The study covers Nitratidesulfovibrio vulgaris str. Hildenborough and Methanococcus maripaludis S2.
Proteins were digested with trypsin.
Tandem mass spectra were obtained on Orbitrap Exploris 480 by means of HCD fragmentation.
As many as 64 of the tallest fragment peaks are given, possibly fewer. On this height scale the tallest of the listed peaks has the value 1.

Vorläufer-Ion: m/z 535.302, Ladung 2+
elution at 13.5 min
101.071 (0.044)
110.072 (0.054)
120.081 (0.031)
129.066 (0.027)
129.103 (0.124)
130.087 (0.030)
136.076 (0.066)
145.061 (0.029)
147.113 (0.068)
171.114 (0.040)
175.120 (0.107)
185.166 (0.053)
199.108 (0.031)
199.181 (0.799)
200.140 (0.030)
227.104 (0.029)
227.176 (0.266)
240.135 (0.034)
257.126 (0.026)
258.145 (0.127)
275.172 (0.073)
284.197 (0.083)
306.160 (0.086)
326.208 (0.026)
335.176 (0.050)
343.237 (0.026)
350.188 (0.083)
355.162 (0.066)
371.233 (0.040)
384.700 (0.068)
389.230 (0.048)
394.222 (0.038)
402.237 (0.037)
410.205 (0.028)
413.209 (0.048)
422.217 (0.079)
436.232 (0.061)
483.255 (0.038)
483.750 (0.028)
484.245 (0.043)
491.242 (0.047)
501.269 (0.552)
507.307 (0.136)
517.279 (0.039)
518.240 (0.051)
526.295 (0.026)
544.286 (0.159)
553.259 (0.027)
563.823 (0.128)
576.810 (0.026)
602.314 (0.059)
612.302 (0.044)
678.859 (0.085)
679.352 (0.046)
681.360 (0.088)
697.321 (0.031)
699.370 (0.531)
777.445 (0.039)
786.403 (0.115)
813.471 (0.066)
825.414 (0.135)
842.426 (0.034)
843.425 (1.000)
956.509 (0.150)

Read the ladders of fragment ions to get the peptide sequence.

From precursor m/z 535.302 and charge 2+, the neutral mass comes to 1068.589 Da.

y ladder, starting at 19.018 for water plus a proton, read from the C-terminus:
y1 147.113: +128.095 = K
y2 275.172: +128.059 = Q
y4 501.269: +226.097 = a gap consistent with E + P
y5 602.314: +101.045 = T
y6 699.370: +97.056 = P
y7 786.403: +87.033 = S
y8 843.425: +57.022 = G
y9 956.509: +113.084 = L/I
Subtracting the last y ion from MH+: 113.09 = L/I

The b-ion series, read from the N-terminus, with a start of 1.007 (one proton):
b2 227.176: +226.169 = possibly L/I + L/I
b3 284.197: +57.021 = G
b4 371.233: +87.036 = S

Reading, N- to C-terminus: LLGSPT{226.097}QK (unresolved stretches are given as masses). L is written for L/I.

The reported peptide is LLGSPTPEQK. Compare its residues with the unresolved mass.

PE weighs 226.095, for the gap of 226.097.
The whole peptide comes to 1068.582 Da, against 1068.589 measured.

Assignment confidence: secure
Peak annotations: 101.07 = imm(Q), 129.10 = y1-18, 130.09 = y1-17, 145.06 = internal GS, 147.11 = y1, 171.11 = internal LG, 199.11 = internal PT, 199.18 = a2, 227.10 = internal PE, 227.18 = b2, 258.15 = y2-17, 275.17 = y2, 284.20 = b3, 343.24 = a4, 350.19 = y6(2+), 355.16 = internal PEQ, 371.23 = b4, 384.70 = y7-18(2+), 413.21 = y8-18(2+), 422.22 = y8(2+), 483.26 = y4-18, 484.25 = y4-17, 501.27 = y4, 526.30 = parent-18(2+), 602.31 = y5, 681.36 = y6-18, 699.37 = y6, 786.40 = y7, 825.41 = y8-18, 843.43 = y8, 956.51 = y9